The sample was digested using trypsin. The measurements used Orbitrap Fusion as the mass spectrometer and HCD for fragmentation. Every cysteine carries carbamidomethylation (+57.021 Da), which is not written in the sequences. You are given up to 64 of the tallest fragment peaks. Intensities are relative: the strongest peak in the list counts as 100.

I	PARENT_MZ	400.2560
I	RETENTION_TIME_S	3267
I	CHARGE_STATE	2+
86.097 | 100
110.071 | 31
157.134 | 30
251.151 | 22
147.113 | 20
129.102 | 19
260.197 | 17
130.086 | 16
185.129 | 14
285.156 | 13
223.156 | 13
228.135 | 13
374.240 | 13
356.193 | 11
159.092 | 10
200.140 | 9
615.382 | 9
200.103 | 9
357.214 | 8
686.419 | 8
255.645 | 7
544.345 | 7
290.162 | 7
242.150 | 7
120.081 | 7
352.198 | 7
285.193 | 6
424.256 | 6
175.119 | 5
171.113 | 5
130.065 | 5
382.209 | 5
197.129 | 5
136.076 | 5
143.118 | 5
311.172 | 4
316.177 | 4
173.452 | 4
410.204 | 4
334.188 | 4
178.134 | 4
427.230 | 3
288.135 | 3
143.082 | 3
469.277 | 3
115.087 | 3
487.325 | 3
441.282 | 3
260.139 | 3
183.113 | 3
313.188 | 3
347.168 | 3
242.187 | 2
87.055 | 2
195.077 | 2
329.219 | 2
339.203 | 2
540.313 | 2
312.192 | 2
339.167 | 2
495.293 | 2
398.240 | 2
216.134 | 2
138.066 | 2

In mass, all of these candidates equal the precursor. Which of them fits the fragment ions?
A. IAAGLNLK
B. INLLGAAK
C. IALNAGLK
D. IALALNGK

A fits best. Matched fragment ions of the b and y series: 10 for A, 3 for B, 6 for C and 5 for D.

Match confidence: very strong, 99%
Peak assignments:
| m/z | ion |
|---|---|
| 147.11 | y(1) |
| 260.20 | y(2) |
| 374.24 | y(3) |
| 487.33 | y(4) |
| 544.35 | y(5) |
| 615.38 | y(6) |
| 686.42 | y(7) |
| 185.13 | b(2) |
| 313.19 | b(4) |
| 540.31 | b(6) |
| 129.10 | y(1)-18 |
| 130.09 | y(1)-17 |
| 242.19 | y(2)-18 |
| 357.21 | y(3)-17 |
| 157.13 | a(2) |
| 285.19 | a(4) |
| 115.09 | internal-AA-28 |
| 143.08 | internal-AA |
| 143.12 | internal-GL-28 |
| 171.11 | internal-GL |
| 200.10 | internal-AAG |
| 200.14 | internal-LN-28 |
| 228.14 | internal-LN |
| 242.15 | internal-AGL |
| 285.16 | internal-GLN |
| 356.19 | internal-AGLN |
| 398.24 | internal-GLNL |
| 86.10 | immonium L/I |
| 87.06 | immonium N |